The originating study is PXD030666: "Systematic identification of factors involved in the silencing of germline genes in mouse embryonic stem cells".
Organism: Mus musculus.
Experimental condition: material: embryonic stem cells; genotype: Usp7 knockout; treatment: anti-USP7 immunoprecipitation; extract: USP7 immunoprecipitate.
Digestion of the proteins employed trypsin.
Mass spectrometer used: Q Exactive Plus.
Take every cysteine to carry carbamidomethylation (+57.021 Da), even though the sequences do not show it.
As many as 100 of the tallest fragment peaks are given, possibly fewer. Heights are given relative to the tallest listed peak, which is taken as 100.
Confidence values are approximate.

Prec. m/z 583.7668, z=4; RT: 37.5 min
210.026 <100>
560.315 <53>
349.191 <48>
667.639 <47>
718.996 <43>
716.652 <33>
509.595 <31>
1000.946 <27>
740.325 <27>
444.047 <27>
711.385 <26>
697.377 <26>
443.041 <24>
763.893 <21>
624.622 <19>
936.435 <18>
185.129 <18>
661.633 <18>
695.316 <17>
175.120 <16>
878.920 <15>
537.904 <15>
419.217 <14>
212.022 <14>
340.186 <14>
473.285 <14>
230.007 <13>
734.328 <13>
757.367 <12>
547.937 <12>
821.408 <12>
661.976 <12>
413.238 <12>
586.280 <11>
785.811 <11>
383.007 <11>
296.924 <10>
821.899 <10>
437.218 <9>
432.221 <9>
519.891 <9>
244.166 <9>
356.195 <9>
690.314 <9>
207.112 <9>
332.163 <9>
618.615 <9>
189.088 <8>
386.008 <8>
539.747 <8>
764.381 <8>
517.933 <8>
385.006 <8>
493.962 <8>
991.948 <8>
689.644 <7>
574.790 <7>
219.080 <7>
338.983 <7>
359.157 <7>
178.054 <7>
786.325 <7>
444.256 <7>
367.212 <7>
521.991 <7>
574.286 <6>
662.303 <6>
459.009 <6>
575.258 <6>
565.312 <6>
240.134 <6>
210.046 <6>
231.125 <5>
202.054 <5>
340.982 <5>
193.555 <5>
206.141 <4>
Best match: IAM[+15.9949]EN[+0.9840]DDGRTEEEKHSAVQR [high, 95%]
Formula: C92H150N30O39S
Calculated monoisotopic mass: 2331.0397 Da
Bond coverage: 12 of 19
Source protein: Ataxin-2-like protein (Atxn2l, Q7TQH0)
Taxon: Mus musculus
Precursor neutral mass: 2331.038 Da
Order taken from the database: G8-E13, A17-Q19
Marked peaks: 175.120 y1, 185.129 b2, 219.080 int. AM[+15.9949], 332.163 b3, 340.186 y6-H2O++, 349.191 y6++, 413.238 y7++, 473.285 y4, 509.595 y13+++, 547.937 y14+++, 560.315 y5, 586.280 y15+++, 624.622 y16+++, 667.639 y17+++, 697.377 y6, 716.652 y18+++, 740.325 y19+++, 763.893 y13++, 821.408 y14++, 878.920 y15++, 936.435 y16++, 991.948 y17-H2O++, 1000.946 y17++